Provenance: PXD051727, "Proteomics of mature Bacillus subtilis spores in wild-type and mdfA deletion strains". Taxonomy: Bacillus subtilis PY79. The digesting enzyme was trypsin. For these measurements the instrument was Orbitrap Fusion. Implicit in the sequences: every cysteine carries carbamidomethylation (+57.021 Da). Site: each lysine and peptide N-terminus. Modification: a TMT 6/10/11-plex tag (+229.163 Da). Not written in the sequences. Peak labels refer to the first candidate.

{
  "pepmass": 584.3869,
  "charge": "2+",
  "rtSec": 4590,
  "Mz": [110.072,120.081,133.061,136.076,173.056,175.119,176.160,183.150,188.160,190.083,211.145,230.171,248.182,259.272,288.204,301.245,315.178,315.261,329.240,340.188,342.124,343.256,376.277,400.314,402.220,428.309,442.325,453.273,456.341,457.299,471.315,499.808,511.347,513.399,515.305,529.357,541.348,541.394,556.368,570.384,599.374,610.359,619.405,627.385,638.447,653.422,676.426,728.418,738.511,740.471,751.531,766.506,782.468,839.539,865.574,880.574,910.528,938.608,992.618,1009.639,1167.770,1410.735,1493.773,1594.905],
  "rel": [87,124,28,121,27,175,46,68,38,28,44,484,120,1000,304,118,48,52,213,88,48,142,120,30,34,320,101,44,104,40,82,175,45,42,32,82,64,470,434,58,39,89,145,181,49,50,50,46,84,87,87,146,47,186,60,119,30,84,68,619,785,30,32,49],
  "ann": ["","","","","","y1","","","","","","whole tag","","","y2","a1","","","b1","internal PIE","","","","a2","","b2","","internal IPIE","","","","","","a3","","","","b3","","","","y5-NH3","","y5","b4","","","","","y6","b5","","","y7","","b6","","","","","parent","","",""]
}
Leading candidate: VVIPIELR - very strong, 99%
Modifications: only the fixed ones; Molecular formula: C52[13C]4H99N12[15N]O13; Mass error: +0.2 ppm; Protein match: Transition state regulatory protein AbrB (abrB, P08874); Protein positions: 18-25; Protein's organism: Bacillus subtilis; Observed mass: 1166.759 Da; Order taken from the database: none